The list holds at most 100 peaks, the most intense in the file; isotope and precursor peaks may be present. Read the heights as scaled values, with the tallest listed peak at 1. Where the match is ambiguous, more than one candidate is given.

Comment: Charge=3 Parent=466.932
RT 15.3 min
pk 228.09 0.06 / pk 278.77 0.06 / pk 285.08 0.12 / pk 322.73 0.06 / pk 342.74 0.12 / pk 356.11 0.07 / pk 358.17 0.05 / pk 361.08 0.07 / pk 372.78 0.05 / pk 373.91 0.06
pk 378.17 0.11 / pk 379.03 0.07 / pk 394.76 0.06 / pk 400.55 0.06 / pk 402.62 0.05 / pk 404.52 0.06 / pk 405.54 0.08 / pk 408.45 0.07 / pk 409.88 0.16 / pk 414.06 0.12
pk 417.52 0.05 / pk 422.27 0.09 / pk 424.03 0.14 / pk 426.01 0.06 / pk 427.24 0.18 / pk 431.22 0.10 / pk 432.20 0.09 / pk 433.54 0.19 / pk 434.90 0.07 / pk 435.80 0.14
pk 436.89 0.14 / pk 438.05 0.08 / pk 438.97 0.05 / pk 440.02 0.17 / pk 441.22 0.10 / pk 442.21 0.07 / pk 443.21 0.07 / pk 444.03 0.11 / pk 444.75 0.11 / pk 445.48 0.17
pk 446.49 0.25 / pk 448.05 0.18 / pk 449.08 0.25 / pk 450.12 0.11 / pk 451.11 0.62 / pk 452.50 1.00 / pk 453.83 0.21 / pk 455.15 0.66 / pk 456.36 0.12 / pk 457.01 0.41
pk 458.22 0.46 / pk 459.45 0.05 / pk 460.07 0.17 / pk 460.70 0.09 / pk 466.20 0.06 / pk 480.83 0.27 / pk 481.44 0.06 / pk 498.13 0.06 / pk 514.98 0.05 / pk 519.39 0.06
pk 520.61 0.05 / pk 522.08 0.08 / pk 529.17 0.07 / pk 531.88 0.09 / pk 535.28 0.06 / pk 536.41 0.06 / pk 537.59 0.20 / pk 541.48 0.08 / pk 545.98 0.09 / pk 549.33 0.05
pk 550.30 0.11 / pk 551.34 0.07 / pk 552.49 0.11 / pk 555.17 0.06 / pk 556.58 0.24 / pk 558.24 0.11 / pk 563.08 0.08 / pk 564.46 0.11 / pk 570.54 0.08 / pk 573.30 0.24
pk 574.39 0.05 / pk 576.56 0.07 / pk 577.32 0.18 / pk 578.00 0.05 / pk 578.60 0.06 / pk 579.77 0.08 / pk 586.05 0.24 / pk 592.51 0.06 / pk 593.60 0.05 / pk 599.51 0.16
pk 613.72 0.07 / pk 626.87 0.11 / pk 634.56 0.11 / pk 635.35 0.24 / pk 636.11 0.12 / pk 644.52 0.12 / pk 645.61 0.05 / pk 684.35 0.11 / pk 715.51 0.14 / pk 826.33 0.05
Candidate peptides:
- RAQAEQAALK(cam)QK 90%
Formula: C58H103N21O19 | Monoisotopic mass: 1397.7739 Da | Cleavages seen: 9 of 11 | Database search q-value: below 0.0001 | From protein: Plectin (Plec, Q9QXS1) | Location: 2294-2305 | Species: Mus musculus | Order not fixed by the main ion series: R1-A2, L9-K10
Peak identities:
228.09 → b2
356.11 → b3
378.17 → b7++
422.27 → y7++
427.24 → b4
563.08 → b10++
573.30 → y4
574.39 → y4 M+1
626.87 → b11++
644.52 → y5
645.61 → y5 M+1
684.35 → b6
715.51 → y6
826.33 → b8

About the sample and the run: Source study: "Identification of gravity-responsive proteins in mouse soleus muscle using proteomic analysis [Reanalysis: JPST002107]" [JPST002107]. Species sampled: Mus musculus. Recorded for this sample: strain: C57BL/6J; material: soleus muscle; treatment: hypergravity. Peptides were generated by digestion with trypsin. The instrument used was LTQ Orbitrap Elite. The fragment scans are low resolution (about ±0.5 m/z).